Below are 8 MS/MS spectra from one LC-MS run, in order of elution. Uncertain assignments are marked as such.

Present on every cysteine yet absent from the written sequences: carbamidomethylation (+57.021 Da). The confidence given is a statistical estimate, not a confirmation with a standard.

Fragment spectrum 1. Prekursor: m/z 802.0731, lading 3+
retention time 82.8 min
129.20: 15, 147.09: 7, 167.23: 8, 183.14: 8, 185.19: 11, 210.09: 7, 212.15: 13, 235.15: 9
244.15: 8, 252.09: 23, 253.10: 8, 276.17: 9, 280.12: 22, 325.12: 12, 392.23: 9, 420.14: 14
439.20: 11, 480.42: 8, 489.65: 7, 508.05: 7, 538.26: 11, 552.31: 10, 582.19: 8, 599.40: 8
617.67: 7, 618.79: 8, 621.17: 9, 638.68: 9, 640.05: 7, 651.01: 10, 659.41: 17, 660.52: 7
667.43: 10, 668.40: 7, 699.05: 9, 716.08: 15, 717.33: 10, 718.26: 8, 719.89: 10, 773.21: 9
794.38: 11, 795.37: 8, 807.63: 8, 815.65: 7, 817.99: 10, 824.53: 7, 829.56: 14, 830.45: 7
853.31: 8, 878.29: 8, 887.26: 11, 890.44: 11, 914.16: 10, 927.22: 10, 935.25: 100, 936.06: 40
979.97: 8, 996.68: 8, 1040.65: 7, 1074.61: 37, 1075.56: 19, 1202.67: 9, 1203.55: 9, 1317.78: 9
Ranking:
1) GTS[Phospho]PIPNLNIDKPSPSASSASKR: likely
2) GT[Phospho]SPIPNLNIDKPSPSASSASKR: long shot
Protein match: Serine/threonine-protein phosphatase PP-Z2 (PPZ2, P33329)
Labelled peaks under the best match:
129.20: 15 = ?, 147.09: 7 = ?, 167.23: 8 = ?, 183.14: 8 = ?, 185.19: 11 = ?, 210.09: 7 = ?, 212.15: 13 = ?, 235.15: 9 = ?
244.15: 8 = ?, 252.09: 23 = ?, 253.10: 8 = ?, 276.17: 9 = ?, 280.12: 22 = ?, 325.12: 12 = b4-H3PO4, 392.23: 9 = ?, 420.14: 14 = ?
439.20: 11 = ?, 480.42: 8 = ?, 489.65: 7 = ?, 508.05: 7 = ?, 538.26: 11 = y11 2+, 552.31: 10 = ?, 582.19: 8 = ?, 599.40: 8 = ?
617.67: 7 = ?, 618.79: 8 = ?, 621.17: 9 = ?, 638.68: 9 = ?, 640.05: 7 = ?, 651.01: 10 = ?, 659.41: 17 = y13 2+, 660.52: 7 = ?
667.43: 10 = ?, 668.40: 7 = ?, 699.05: 9 = ?, 716.08: 15 = y14 2+, 717.33: 10 = ?, 718.26: 8 = ?, 719.89: 10 = ?, 773.21: 9 = y15 2+
794.38: 11 = ?, 795.37: 8 = ?, 807.63: 8 = ?, 815.65: 7 = ?, 817.99: 10 = ?, 824.53: 7 = ?, 829.56: 14 = y16 2+, 830.45: 7 = ?
853.31: 8 = ?, 878.29: 8 = ?, 887.26: 11 = ?, 890.44: 11 = y9, 914.16: 10 = ?, 927.22: 10 = ?, 935.25: 100 = y18 2+, 936.06: 40 = ?
979.97: 8 = ?, 996.68: 8 = ?, 1040.65: 7 = ?, 1074.61: 37 = y11, 1075.56: 19 = y11 isotope, 1202.67: 9 = y12 or b11, 1203.55: 9 = ?, 1317.78: 9 = y13

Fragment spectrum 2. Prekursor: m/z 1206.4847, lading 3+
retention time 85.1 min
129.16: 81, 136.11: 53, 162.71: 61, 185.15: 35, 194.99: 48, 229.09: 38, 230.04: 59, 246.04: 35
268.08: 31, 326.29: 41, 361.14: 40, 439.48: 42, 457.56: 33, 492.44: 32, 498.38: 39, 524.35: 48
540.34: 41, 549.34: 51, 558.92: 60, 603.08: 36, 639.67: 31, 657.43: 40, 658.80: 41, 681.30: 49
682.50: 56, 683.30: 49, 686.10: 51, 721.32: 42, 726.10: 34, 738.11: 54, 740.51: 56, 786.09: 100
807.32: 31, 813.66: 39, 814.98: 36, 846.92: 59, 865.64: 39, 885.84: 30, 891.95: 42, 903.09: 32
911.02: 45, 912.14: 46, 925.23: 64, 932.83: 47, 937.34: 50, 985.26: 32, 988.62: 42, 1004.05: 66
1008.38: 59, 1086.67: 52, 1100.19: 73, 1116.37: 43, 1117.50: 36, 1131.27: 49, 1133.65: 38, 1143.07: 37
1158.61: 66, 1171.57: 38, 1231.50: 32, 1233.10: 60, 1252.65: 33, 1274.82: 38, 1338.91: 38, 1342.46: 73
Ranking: none found

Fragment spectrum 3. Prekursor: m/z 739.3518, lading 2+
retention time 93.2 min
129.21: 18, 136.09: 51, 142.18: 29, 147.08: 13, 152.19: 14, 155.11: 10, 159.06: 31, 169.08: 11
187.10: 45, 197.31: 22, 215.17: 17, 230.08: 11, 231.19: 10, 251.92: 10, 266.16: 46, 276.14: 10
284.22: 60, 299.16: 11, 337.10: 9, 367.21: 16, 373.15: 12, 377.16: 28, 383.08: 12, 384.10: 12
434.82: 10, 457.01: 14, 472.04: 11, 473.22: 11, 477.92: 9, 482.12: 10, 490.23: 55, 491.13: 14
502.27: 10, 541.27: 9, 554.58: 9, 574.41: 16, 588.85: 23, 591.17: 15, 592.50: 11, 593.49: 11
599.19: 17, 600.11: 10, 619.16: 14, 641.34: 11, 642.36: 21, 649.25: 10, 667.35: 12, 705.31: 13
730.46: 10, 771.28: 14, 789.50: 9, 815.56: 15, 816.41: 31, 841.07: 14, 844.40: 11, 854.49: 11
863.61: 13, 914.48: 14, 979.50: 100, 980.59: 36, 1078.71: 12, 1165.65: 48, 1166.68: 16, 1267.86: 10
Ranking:
1) LTSVYS[Phospho]QELTEK: near certain
PTMs: phosphorylation on S6
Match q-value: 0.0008
Protein match: Serine/threonine-protein kinase KIN2 (KIN2, P13186)
Labelled peaks:
129.21: 18 = ?, 136.09: 51 = imm(Y), 142.18: 29 = ?, 147.08: 13 = y1, 152.19: 14 = ?, 155.11: 10 = ?, 159.06: 31 = ?, 169.08: 11 = ?
187.10: 45 = a2, 197.31: 22 = ?, 215.17: 17 = b2, 230.08: 11 = ?, 231.19: 10 = ?, 251.92: 10 = ?, 266.16: 46 = ?, 276.14: 10 = y2
284.22: 60 = b3-H2O, 299.16: 11 = ?, 337.10: 9 = ?, 367.21: 16 = ?, 373.15: 12 = a4, 377.16: 28 = y3, 383.08: 12 = b4-H2O, 384.10: 12 = ?
434.82: 10 = ?, 457.01: 14 = ?, 472.04: 11 = ?, 473.22: 11 = y4-NH3, 477.92: 9 = ?, 482.12: 10 = ?, 490.23: 55 = y4, 491.13: 14 = y4 isotope
502.27: 10 = ?, 541.27: 9 = ?, 554.58: 9 = ?, 574.41: 16 = ?, 588.85: 23 = y9 2+, 591.17: 15 = ?, 592.50: 11 = ?, 593.49: 11 = ?
599.19: 17 = ?, 600.11: 10 = ?, 619.16: 14 = y5, 641.34: 11 = ?, 642.36: 21 = ?, 649.25: 10 = ?, 667.35: 12 = ?, 705.31: 13 = ?
730.46: 10 = precursor-H2O 2+, 771.28: 14 = ?, 789.50: 9 = ?, 815.56: 15 = ?, 816.41: 31 = y7-H3PO4, 841.07: 14 = ?, 844.40: 11 = ?, 854.49: 11 = ?
863.61: 13 = ?, 914.48: 14 = y7, 979.50: 100 = y8-H3PO4, 980.59: 36 = y8-H3PO4 isotope, 1078.71: 12 = ?, 1165.65: 48 = y10-H3PO4, 1166.68: 16 = y10-H3PO4 isotope, 1267.86: 10 = ?

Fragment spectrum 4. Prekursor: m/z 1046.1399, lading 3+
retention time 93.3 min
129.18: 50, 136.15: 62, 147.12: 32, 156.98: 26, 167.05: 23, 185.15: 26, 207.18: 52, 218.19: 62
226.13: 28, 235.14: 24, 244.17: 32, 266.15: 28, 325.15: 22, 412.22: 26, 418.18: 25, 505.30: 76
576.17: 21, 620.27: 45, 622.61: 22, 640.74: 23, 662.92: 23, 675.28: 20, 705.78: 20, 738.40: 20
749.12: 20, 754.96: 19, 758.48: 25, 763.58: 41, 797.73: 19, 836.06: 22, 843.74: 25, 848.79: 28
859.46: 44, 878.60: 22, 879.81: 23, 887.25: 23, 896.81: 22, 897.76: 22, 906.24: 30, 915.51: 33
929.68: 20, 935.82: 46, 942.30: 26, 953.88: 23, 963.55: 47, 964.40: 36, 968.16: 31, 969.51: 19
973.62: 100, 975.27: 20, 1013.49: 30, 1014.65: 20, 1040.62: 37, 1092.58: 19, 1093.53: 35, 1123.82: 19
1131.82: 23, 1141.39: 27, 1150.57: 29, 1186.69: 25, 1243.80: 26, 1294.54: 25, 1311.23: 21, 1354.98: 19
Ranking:
1) YAPSVQLNHT[Phospho]PRDAEDLGDVEEDSAEAK: likely
2) YAPS[Phospho]VQLNHTPRDAEDLGDVEEDSAEAK: long shot
Protein match: Histone deacetylase RPD3 (RPD3, P32561)
Labelled peaks under the best match:
129.18: 50 = y1-H2O, 136.15: 62 = imm(Y), 147.12: 32 = y1, 156.98: 26 = ?, 167.05: 23 = ?, 185.15: 26 = ?, 207.18: 52 = a2, 218.19: 62 = y2
226.13: 28 = ?, 235.14: 24 = b2, 244.17: 32 = ?, 266.15: 28 = ?, 325.15: 22 = ?, 412.22: 26 = ?, 418.18: 25 = y4, 505.30: 76 = y5
576.17: 21 = ?, 620.27: 45 = y6, 622.61: 22 = ?, 640.74: 23 = ?, 662.92: 23 = ?, 675.28: 20 = ?, 705.78: 20 = ?, 738.40: 20 = ?
749.12: 20 = y7, 754.96: 19 = ?, 758.48: 25 = ?, 763.58: 41 = ?, 797.73: 19 = ?, 836.06: 22 = ?, 843.74: 25 = ?, 848.79: 28 = ?
859.46: 44 = ?, 878.60: 22 = ?, 879.81: 23 = ?, 887.25: 23 = ?, 896.81: 22 = ?, 897.76: 22 = ?, 906.24: 30 = ?, 915.51: 33 = ?
929.68: 20 = ?, 935.82: 46 = y25 3+ or y26-H3PO4 3+, 942.30: 26 = ?, 953.88: 23 = ?, 963.55: 47 = ?, 964.40: 36 = ?, 968.16: 31 = ?, 969.51: 19 = ?
973.62: 100 = y18 2+, 975.27: 20 = ?, 1013.49: 30 = precursor-H3PO4 3+, 1014.65: 20 = ?, 1040.62: 37 = ?, 1092.58: 19 = y10, 1093.53: 35 = b10-H3PO4, 1123.82: 19 = ?
1131.82: 23 = ?, 1141.39: 27 = ?, 1150.57: 29 = ?, 1186.69: 25 = ?, 1243.80: 26 = ?, 1294.54: 25 = ?, 1311.23: 21 = b24-H3PO4 2+, 1354.98: 19 = ?

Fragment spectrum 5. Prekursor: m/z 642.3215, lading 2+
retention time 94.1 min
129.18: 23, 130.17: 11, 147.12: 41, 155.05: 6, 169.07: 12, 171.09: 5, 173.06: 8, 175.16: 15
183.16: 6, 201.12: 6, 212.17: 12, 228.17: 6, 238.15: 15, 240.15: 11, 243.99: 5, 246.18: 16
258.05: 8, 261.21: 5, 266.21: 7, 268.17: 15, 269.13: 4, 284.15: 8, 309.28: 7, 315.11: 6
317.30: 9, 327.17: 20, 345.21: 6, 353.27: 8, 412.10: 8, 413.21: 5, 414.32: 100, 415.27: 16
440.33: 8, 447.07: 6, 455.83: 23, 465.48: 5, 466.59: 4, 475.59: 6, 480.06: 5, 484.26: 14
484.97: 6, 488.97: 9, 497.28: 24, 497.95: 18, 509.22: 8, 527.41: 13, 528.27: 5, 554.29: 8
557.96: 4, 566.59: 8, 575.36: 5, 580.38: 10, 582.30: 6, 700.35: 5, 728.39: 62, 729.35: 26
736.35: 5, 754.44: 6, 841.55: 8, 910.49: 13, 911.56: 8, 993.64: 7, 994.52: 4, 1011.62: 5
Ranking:
1) SSTS[Phospho]LSNLPAVK: near certain
PTMs: phosphorylation on S4
Protein match: ATP-dependent bile acid permease (YBT1, P32386)
Labelled peaks:
129.18: 23 = y1-H2O, 130.17: 11 = ?, 147.12: 41 = y1 or a2, 155.05: 6 = ?, 169.07: 12 = ?, 171.09: 5 = ?, 173.06: 8 = ?, 175.16: 15 = b2
183.16: 6 = ?, 201.12: 6 = ?, 212.17: 12 = ?, 228.17: 6 = y2-H2O, 238.15: 15 = ?, 240.15: 11 = ?, 243.99: 5 = ?, 246.18: 16 = y2
258.05: 8 = ?, 261.21: 5 = ?, 266.21: 7 = ?, 268.17: 15 = ?, 269.13: 4 = ?, 284.15: 8 = ?, 309.28: 7 = ?, 315.11: 6 = ?
317.30: 9 = y3, 327.17: 20 = ?, 345.21: 6 = b4-H3PO4, 353.27: 8 = ?, 412.10: 8 = ?, 413.21: 5 = ?, 414.32: 100 = y4, 415.27: 16 = y4 isotope
440.33: 8 = ?, 447.07: 6 = ?, 455.83: 23 = y9-H3PO4 2+, 465.48: 5 = ?, 466.59: 4 = ?, 475.59: 6 = ?, 480.06: 5 = ?, 484.26: 14 = ?
484.97: 6 = ?, 488.97: 9 = ?, 497.28: 24 = ?, 497.95: 18 = ?, 509.22: 8 = ?, 527.41: 13 = y5, 528.27: 5 = ?, 554.29: 8 = ?
557.96: 4 = ?, 566.59: 8 = ?, 575.36: 5 = ?, 580.38: 10 = ?, 582.30: 6 = ?, 700.35: 5 = ?, 728.39: 62 = y7, 729.35: 26 = y7 isotope
736.35: 5 = ?, 754.44: 6 = ?, 841.55: 8 = y8, 910.49: 13 = y9-H3PO4, 911.56: 8 = y9-H3PO4 isotope, 993.64: 7 = ?, 994.52: 4 = ?, 1011.62: 5 = y10-H3PO4

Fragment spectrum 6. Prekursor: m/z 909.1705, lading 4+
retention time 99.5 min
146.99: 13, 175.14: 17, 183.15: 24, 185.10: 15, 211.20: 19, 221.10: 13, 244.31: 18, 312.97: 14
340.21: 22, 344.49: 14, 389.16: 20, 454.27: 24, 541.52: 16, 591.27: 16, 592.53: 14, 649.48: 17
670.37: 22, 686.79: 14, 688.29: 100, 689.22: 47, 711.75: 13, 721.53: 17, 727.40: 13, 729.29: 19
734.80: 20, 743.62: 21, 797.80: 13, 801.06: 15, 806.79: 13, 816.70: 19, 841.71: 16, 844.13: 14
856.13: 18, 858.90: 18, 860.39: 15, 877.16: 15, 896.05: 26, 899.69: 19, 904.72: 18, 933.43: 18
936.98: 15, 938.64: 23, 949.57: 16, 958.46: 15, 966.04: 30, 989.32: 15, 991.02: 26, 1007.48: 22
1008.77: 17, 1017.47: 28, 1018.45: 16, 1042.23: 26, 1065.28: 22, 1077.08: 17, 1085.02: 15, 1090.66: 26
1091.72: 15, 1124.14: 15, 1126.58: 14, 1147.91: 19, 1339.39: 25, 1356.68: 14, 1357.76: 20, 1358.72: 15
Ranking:
1) ENAEYERKT[Phospho]PGDEETTTFVPLENSQPSDTIR: likely
2) ENAEY[Phospho]ERKTPGDEETTTFVPLENSQPSDTIR: long shot
Labelled peaks under the best match:
146.99: 13 = ?, 175.14: 17 = y1, 183.15: 24 = ?, 185.10: 15 = ?, 211.20: 19 = ?, 221.10: 13 = ?, 244.31: 18 = ?, 312.97: 14 = ?
340.21: 22 = ?, 344.49: 14 = ?, 389.16: 20 = y3, 454.27: 24 = ?, 541.52: 16 = ?, 591.27: 16 = y5, 592.53: 14 = ?, 649.48: 17 = ?
670.37: 22 = ?, 686.79: 14 = b12-H3PO4 2+, 688.29: 100 = y6, 689.22: 47 = y6 isotope, 711.75: 13 = ?, 721.53: 17 = ?, 727.40: 13 = ?, 729.29: 19 = ?
734.80: 20 = ?, 743.62: 21 = ?, 797.80: 13 = ?, 801.06: 15 = ?, 806.79: 13 = ?, 816.70: 19 = ?, 841.71: 16 = ?, 844.13: 14 = ?
856.13: 18 = ?, 858.90: 18 = ?, 860.39: 15 = ?, 877.16: 15 = ?, 896.05: 26 = ?, 899.69: 19 = ?, 904.72: 18 = precursor-H2O 4+, 933.43: 18 = ?
936.98: 15 = ?, 938.64: 23 = ?, 949.57: 16 = ?, 958.46: 15 = ?, 966.04: 30 = b16 2+, 989.32: 15 = ?, 991.02: 26 = ?, 1007.48: 22 = b17-H2O 2+
1008.77: 17 = ?, 1017.47: 28 = y9, 1018.45: 16 = y9 isotope, 1042.23: 26 = ?, 1065.28: 22 = ?, 1077.08: 17 = ?, 1085.02: 15 = ?, 1090.66: 26 = b19-H3PO4 2+
1091.72: 15 = ?, 1124.14: 15 = ?, 1126.58: 14 = ?, 1147.91: 19 = ?, 1339.39: 25 = ?, 1356.68: 14 = y12, 1357.76: 20 = ?, 1358.72: 15 = ?

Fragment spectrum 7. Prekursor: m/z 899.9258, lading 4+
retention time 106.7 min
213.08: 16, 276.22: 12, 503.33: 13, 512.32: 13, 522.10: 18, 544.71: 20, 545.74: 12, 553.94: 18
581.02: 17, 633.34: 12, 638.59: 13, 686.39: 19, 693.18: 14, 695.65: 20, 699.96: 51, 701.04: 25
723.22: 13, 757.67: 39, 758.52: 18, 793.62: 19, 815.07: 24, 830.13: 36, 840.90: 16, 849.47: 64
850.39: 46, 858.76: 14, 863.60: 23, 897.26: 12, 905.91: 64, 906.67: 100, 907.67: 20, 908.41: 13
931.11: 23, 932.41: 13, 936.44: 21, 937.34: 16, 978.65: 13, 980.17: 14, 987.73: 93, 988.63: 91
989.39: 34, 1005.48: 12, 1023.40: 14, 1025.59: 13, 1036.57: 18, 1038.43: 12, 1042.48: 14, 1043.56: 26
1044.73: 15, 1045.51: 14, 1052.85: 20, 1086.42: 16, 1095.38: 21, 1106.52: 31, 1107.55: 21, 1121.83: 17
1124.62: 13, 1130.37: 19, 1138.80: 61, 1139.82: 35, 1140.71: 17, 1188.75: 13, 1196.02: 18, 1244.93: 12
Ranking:
1) VNNDHINESTVSSQYLS[Phospho]DDNELSLRPATERI: very likely
PTMs: phosphorylation on S17
Labelled peaks:
213.08: 16 = ?, 276.22: 12 = ?, 503.33: 13 = ?, 512.32: 13 = b9 2+, 522.10: 18 = y9 2+, 544.71: 20 = ?, 545.74: 12 = ?, 553.94: 18 = ?
581.02: 17 = ?, 633.34: 12 = ?, 638.59: 13 = ?, 686.39: 19 = y6, 693.18: 14 = b6, 695.65: 20 = ?, 699.96: 51 = ?, 701.04: 25 = ?
723.22: 13 = ?, 757.67: 39 = y13 2+, 758.52: 18 = ?, 793.62: 19 = ?, 815.07: 24 = y14 2+, 830.13: 36 = ?, 840.90: 16 = ?, 849.47: 64 = y15-H3PO4 2+
850.39: 46 = ?, 858.76: 14 = ?, 863.60: 23 = ?, 897.26: 12 = ?, 905.91: 64 = y16-H3PO4 2+, 906.67: 100 = ?, 907.67: 20 = ?, 908.41: 13 = a8
931.11: 23 = y24 3+, 932.41: 13 = ?, 936.44: 21 = b8, 937.34: 16 = b8 isotope, 978.65: 13 = ?, 980.17: 14 = ?, 987.73: 93 = y17-H3PO4 2+, 988.63: 91 = ?
989.39: 34 = ?, 1005.48: 12 = b9-H2O, 1023.40: 14 = b9, 1025.59: 13 = y9-NH3, 1036.57: 18 = y17 2+, 1038.43: 12 = ?, 1042.48: 14 = y9 or b18 2+, 1043.56: 26 = ?
1044.73: 15 = ?, 1045.51: 14 = ?, 1052.85: 20 = ?, 1086.42: 16 = ?, 1095.38: 21 = ?, 1106.52: 31 = b10-H2O, 1107.55: 21 = b10-H2O isotope, 1121.83: 17 = ?
1124.62: 13 = b10, 1130.37: 19 = ?, 1138.80: 61 = y20-H3PO4 2+, 1139.82: 35 = ?, 1140.71: 17 = ?, 1188.75: 13 = ?, 1196.02: 18 = ?, 1244.93: 12 = ?

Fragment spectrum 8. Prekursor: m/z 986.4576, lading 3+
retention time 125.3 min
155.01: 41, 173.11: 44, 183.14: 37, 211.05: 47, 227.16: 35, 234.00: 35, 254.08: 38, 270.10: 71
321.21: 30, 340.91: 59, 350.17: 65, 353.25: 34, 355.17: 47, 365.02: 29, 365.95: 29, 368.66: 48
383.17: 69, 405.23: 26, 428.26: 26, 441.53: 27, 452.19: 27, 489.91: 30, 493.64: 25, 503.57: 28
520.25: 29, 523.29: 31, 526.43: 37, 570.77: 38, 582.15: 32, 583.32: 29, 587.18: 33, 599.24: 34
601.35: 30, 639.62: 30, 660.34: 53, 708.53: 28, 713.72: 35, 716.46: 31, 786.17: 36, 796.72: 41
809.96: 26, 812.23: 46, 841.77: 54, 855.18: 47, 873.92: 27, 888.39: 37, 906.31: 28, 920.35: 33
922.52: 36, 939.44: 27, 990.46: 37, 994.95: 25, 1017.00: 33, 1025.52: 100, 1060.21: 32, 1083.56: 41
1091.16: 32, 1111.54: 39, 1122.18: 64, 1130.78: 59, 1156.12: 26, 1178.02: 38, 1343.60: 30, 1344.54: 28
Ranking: no peptide assigned

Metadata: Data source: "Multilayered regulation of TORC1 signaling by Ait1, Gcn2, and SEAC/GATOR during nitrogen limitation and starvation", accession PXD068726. Sampled organism(s): Saccharomyces cerevisiae. Proteins were proteolysed with trypsin. Spectra from Orbitrap Fusion Lumos. MS2 resolution: low (0.5 m/z tolerance).